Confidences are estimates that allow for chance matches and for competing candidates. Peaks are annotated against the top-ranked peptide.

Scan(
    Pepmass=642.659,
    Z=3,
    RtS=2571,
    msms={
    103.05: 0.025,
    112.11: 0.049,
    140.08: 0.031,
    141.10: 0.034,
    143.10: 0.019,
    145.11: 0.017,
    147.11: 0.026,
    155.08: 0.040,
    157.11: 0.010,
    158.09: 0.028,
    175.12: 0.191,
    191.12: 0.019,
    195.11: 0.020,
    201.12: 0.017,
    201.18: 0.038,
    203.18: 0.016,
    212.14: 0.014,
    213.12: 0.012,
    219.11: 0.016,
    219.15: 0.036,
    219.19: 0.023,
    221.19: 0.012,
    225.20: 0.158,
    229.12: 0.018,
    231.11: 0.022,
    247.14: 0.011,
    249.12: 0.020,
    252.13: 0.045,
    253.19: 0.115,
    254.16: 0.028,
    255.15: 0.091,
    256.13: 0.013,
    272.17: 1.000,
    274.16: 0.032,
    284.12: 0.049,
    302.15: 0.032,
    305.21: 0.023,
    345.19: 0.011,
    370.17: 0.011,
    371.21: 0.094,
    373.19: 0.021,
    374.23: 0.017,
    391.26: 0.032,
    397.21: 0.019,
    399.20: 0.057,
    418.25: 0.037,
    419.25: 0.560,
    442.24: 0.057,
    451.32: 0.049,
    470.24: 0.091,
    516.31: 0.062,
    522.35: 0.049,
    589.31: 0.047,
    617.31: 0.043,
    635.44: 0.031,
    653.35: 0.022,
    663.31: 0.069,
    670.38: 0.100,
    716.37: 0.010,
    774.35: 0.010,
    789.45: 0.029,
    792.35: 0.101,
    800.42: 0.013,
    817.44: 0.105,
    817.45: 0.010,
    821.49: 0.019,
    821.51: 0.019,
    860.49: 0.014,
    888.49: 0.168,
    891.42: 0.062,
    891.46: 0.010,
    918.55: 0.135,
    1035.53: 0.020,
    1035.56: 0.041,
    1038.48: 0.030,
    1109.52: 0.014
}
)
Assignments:
y1+ 175.12
y2+ 272.17
y5+ 663.31
y6+ 792.35
y7+ 891.42
y8+ 1038.48
y9+ 1109.52
b1+ 419.25
b2+ 516.31
b4+ 670.38
b5+ 817.45
b6+ 888.49
b7+ 1035.56
y1-H2O+ 157.11
y1-NH3+ 158.09
y2-H2O+ 254.16
y2-NH3+ 255.15
y3-NH3+ 370.17
y6-H2O+ 774.35
b4-NH3+ 653.35
b5-NH3+ 800.42
a1+ 391.26
a6+ 860.49
int(PG) 155.08
int(FA-CO) 191.12
int(PP) 195.11
int(VE-CO) 201.12
int(FA) 219.11
int(FV-CO) 219.15
int(VE) 229.12
int(FV) 247.14
int(PPG) 252.13
int(PGF) 302.15
int(PGFA) 373.19
int(PPGF) 399.20
int(PPGFA) 470.24
int(PPGFAF) 617.31
intact tag 305.21
Match: (+304.21)-NPPGFAFVEFEDPR [secure]
Modifications: an iTRAQ 8-plex tag on the N-terminus
Share of listed intensity explained: 68%
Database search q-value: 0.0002

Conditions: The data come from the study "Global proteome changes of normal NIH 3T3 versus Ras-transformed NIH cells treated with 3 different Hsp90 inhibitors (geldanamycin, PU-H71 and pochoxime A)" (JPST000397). Taxonomy: Mus musculus. Sample details: material: cultured fibroblast cells; time: 24 h treatment; medium: DMEM with 10% fetal bovine serum; mixed in run: normal NIH-3T3 and Ras-transformed NIH-3T3 cells treated with vehicle (DMSO), geldanamycin, PU-H71 or pochoxime A. Protein cleavage by trypsin. Instrument used: TripleTOF 5600.